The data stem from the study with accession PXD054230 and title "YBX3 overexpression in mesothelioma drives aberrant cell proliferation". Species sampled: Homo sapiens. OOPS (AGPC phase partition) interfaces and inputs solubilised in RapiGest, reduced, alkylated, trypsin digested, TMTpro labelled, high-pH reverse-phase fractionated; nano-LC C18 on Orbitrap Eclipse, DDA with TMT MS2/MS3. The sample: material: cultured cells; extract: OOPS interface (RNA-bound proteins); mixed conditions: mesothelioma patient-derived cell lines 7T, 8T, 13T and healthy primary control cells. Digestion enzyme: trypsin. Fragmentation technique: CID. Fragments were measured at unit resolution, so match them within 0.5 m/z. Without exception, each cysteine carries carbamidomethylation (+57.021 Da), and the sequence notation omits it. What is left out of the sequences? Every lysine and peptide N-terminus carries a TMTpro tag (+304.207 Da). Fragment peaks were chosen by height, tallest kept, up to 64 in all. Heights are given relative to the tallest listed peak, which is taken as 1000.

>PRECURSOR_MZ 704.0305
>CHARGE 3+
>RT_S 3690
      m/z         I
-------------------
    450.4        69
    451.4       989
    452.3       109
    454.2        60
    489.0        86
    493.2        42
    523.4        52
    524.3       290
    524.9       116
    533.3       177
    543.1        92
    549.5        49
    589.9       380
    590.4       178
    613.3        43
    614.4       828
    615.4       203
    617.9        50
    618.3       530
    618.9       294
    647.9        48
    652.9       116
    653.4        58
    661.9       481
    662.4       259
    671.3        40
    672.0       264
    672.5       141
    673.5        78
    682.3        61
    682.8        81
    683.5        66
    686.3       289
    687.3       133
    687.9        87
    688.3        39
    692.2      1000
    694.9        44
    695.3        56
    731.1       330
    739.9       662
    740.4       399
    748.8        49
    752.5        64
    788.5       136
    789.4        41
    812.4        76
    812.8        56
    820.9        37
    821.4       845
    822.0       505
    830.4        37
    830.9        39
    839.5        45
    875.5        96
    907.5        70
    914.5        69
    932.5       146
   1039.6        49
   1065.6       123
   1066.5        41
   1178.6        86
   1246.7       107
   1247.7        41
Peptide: EASEDASALGSSSYK
Reliability: 99%
Chemical formula: C77[13C]14H146N18[15N]4O34 | Monoisotopic mass: 2109.0723 Da | Precursor error: -1.2 ppm | Bonds covered: 7 of 14 | Protein: Probable RNA-binding protein 19 (RBM19, Q9Y4C8) | Location: 483-497 | Species: Homo sapiens | Stretches of unproven order: E1-A6, S7-A8
Fragment annotation:
  451.4 y1
  821.4 b14-H2O(2+)
  614.4 y2
  739.9 b13-H2O(2+)
  618.3 b10(2+)
  661.9 b11(2+)
  589.9 b9(2+)
  524.3 b8-H2O(2+)
  615.4 y2 iso1
  533.3 b8(2+)
  932.5 y6
  788.5 y4
  1065.6 b8
  652.9 b11-H2O(2+)
  452.3 y1 iso1
  875.5 y5
  1178.6 b9
  489.0 b7-H2O(2+)
  907.5 b6
  914.5 y6-H2O
  523.4 y7(2+)
  748.8 b13(2+)
  789.4 y4 iso1
  1066.5 b8 iso1